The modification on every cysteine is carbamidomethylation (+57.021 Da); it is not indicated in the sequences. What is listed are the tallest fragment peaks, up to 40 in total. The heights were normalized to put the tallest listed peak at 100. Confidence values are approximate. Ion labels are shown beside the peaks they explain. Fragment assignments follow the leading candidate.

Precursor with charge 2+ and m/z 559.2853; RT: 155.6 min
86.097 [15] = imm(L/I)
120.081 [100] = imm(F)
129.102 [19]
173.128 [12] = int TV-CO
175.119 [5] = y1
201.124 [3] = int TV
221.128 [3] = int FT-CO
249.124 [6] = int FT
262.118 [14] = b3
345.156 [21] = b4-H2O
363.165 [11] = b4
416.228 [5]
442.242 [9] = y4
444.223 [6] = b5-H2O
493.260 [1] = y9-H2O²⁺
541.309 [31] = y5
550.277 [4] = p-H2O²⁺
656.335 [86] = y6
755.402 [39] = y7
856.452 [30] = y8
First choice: GGFTVDVN[Ammonia-loss]GIR, probability 70%

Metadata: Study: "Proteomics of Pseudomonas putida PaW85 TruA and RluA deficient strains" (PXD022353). Biological source: Pseudomonas putida KT2440. The sample: strain: PaW85 (KT2440 isogenic); material: whole cells; genotype: truA deletion; medium: M9 glucose + casamino acids; time: mid-log phase. Proteolysis: trypsin. The instrument was LTQ Orbitrap XL.